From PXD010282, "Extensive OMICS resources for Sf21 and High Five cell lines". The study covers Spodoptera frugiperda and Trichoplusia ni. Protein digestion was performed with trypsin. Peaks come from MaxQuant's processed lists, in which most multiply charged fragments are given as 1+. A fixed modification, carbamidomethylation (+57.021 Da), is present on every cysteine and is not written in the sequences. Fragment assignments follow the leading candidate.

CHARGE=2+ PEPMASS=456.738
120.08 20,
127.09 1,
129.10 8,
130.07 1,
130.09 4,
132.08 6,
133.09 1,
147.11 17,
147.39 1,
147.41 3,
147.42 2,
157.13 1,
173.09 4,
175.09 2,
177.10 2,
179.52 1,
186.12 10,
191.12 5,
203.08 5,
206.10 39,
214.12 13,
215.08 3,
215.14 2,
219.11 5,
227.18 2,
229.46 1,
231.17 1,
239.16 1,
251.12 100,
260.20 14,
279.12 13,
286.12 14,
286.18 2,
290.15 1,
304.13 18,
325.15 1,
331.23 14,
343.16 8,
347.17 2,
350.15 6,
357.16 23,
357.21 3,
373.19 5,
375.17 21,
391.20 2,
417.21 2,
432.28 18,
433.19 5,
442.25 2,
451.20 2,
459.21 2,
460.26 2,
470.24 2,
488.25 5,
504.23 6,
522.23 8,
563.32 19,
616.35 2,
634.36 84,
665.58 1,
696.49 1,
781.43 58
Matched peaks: a2 (251.12) | y6 (634.36) | y7 (781.43) | internal-AMTA (375.17) | F immonium (120.08) | y5 (563.32) | y4 (432.28) | internal-AMT (304.13) | y1 (147.11) | y3 (331.23) | y2 (260.20) | internal-AMT-H2O (286.12) | b2 (279.12) | y1-H2O (129.10) | b3 (350.15) | internal-AM (203.08) | internal-FA-CO (191.12) | internal-FA (219.11) | internal-TA (173.09) | y1-NH3 (130.09) | y6-H2O (616.35) | internal-AM-CO (175.09) | internal-TAI (286.18) | internal-FAMT (451.20) | internal-MTAI (417.21)
Top hit: MFAMTAIK, probability 99%
Modifications: none
Elemental formula: C41H69N9O10S2
Cleavages seen: 7 of 7
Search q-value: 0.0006
Precursor neutral mass: 911.461 Da
Residues the ladder does not order: none